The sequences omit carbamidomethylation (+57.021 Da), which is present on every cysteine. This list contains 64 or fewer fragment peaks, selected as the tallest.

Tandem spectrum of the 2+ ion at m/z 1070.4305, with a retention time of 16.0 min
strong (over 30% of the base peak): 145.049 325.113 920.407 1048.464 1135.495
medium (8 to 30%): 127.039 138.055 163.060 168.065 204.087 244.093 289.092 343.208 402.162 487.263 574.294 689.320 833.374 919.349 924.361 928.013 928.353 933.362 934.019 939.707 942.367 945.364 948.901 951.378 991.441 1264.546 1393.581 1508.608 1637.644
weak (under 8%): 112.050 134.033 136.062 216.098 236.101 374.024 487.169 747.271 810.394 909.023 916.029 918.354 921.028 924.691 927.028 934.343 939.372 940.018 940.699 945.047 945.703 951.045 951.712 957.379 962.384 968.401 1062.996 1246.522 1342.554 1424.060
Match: ASQDTEDEESGASGSDSGSPAR (confidence 0.99)
Mods: none | Error: -0.4 ppm | Intensity explained: 36% | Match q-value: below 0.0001 | Source protein: Protein CASC3 (Casc3, Q8K3W3) | Protein positions: 9-30 | Species: Mus musculus | Precursor neutral mass: 2138.846 Da
Fragment annotation: int(SGA) 216.098, y3 343.208, b4 402.162, y5 487.263, y6 574.294, y7 689.320, b7 747.271, y9 833.374, y19-H2O++ 918.354, y10 920.407, y11 991.441, y12 1048.464, y13 1135.495, y14-H2O 1246.522, y14 1264.546, y15 1393.581, y16 1508.608, y17 1637.644

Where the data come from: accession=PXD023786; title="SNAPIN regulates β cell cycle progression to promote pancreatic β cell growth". The sample is from Mus musculus. Recorded for this sample: strain: Min6; material: pancreatic beta cell line cells; treatment: anti-Flag pull-down; extract: Flag immunoprecipitation eluate. enzyme=trypsin. Spectra were acquired by HCD fragmentation; the instrument was Orbitrap Fusion Lumos.